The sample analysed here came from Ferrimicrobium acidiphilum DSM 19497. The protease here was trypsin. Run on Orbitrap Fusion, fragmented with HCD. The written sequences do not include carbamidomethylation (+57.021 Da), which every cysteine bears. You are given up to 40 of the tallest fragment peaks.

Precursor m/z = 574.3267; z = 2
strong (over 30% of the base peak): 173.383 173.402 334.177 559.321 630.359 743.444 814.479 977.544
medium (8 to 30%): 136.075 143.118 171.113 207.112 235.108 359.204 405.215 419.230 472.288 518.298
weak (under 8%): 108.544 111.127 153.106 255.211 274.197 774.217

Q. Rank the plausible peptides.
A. AVYALASLPSR
Reliability: secure, 99%
Could also be: n/a

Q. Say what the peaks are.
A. y3 359.20 | y4 472.29 | y5 559.32 | y6 630.36 | y7 743.44 | y8 814.48 | y9 977.54 | b2 171.11 | b3 334.18 | b4 405.22 | b5 518.30 | a2 143.12 | int. YA-28 207.11 | int. YA 235.11 | int. YALA 419.23 | immonium Y 136.08

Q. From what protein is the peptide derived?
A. Large ribosomal subunit protein uL10 (rplJ, A0A0D8FWM3), residues 123 to 133.

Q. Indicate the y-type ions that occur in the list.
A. y3, y4, y5, y6, y7, y8 and y9.

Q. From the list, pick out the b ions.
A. b2, b3, b4 and b5.